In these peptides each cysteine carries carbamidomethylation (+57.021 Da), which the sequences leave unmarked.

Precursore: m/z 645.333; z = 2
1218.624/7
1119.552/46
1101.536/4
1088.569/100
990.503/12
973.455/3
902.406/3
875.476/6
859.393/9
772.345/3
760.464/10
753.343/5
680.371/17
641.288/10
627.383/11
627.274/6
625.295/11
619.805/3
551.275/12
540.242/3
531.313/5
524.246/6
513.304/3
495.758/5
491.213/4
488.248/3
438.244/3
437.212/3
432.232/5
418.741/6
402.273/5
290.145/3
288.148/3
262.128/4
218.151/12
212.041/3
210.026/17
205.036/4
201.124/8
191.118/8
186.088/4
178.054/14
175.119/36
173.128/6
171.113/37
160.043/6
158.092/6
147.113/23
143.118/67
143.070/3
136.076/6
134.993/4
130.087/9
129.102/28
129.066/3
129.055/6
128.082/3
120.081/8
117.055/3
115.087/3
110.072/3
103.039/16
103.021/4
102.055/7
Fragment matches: 102.055 imm(E) | 129.102 y1-H2O+ | 130.087 y1-NH3+ | 143.118 a2+ | 147.113 y1+ | 171.113 b2+ | 201.124 y2-NH3+ | 218.151 y2+ | 402.273 y4+ | 438.244 y8++ | 495.758 y9++ | 513.304 y5-H2O+ | 531.313 y5+ | 551.275 y10-H2O++ | 760.464 y7+ | 875.476 y8+ | 990.503 y9+ | 1101.536 y10-H2O+ | 1119.552 y10+ | 1218.624 y11+
Ranking:
- AVEDDTKEALAK, 99%
Modified residues: none | Molecular formula: C54H92N14O22 | Monoisotopic mass: 1288.6511 Da | Explained intensity: 44% | Cleavages seen: 9 of 11 | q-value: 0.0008 | Protein: Nucleolar protein 4 (NOP4, P37838) | Organism: Saccharomyces cerevisiae | Observed mass: 1288.651 Da | Cleavage: one end was not made by the enzyme

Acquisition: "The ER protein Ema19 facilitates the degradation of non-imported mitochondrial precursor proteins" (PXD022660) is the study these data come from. The study's record names Chlamydomonas reinhardtii and Saccharomyces cerevisiae. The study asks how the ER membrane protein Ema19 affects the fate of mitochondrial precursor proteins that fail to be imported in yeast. The sample: material: cell lysate; medium: full medium with 2% glucose; extract: GFP-Trap co-immunoprecipitation, on-bead tryptic digest. Proteins were proteolysed with trypsin. MS/MS acquired on Q Exactive HF. Note that fragments of known charge are reported as if singly charged.